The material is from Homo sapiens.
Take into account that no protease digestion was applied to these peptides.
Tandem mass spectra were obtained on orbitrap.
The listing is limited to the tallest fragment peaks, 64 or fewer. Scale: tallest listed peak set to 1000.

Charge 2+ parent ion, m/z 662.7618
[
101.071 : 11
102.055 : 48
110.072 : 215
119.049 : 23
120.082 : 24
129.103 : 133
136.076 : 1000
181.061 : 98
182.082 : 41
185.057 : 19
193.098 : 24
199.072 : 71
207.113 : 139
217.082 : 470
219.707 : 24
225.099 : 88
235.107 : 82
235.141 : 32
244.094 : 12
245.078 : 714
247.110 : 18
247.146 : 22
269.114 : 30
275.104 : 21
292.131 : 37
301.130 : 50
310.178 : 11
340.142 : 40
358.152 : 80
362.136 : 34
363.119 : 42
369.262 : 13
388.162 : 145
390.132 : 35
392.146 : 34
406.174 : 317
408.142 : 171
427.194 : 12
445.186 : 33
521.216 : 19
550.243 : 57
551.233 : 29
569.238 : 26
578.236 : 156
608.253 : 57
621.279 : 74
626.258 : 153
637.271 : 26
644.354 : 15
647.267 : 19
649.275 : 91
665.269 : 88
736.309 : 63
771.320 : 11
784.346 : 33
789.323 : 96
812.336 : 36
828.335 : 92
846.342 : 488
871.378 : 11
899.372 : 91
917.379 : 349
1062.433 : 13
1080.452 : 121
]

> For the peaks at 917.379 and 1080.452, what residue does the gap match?
gap=163.073; residue=tyrosine (Y); residue mass=163.063

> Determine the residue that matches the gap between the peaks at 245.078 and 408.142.
Here the gap is 163.064, a match for tyrosine (Y) with its residue mass of 163.063.

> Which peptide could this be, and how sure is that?
DEYAGYGYHSY, probability 99%

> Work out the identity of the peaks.
mz,ion
182.08,y1
269.11,y2
406.17,y3
569.24,y4
626.26,y5
789.32,y6
846.34,y7
917.38,y8
1080.45,y9
245.08,b2
408.14,b3
388.16,y3-H2O
608.25,y5-H2O
771.32,y6-H2O
828.34,y7-H2O
899.37,y8-H2O
1062.43,y9-H2O
390.13,b3-H2O
217.08,a2
207.11,internal-YA-CO
225.10,internal-HS
235.11,internal-YA
292.13,internal-YAG
301.13,internal-YH
358.15,internal-GYH
445.19,internal-GYHS
521.22,internal-YGYH
102.06,E immonium
110.07,H immonium
136.08,Y immonium

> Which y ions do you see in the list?
y1, y2, y3, y4, y5, y6, y7, y8 and y9.

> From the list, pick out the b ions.
b2 and b3.

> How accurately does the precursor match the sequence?
The expected m/z is 662.7595, making the error +3.5 ppm.

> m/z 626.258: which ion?
The peak at m/z 626.258 is y5: the last 5 residues (GYHSY), charge 1+.